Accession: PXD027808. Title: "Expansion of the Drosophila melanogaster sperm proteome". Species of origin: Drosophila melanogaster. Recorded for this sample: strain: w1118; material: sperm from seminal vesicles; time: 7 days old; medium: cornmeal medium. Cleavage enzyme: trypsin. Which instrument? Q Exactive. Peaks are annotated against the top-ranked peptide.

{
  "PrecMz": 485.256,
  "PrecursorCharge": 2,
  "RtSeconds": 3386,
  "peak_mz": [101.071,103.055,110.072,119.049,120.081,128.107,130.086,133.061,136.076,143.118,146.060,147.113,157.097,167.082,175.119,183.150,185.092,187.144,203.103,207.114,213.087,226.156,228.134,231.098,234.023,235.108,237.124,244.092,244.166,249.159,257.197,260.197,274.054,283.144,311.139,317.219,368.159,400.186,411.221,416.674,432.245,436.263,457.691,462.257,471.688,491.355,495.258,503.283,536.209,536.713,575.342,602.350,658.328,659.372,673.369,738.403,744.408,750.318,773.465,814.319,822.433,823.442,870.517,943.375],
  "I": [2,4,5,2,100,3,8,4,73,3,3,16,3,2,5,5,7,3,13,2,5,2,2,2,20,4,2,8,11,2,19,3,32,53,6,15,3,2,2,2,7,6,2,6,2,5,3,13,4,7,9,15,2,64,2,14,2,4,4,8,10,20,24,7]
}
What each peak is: 147.113 y1 +K | 260.197 y2 +L | 317.219 y3 +G | 432.245 y4 +D | 503.283 y5 +A | 602.350 y6 +V | 659.372 y7 +G | 822.433 y8 +Y | 311.139 b2 +FY | 368.159 b3 +G | 130.086 y1-NH3 | 283.144 a2 | 157.097 internal-GV | 228.134 internal-GVA | 244.092 internal-ADG | 120.081 immonium F | 136.076 immonium Y
Sequence: FYGVADGLK [99%]
Modified residues: none
Formula: C46H68N10O13
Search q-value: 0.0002
From protein: Uncharacterized protein (NEST:bs08h12, Q8IPV8)
Residues: 108-116
Protein's organism: Drosophila melanogaster
Precursor neutral mass: 968.497 Da
Residues whose order the peaks leave open: none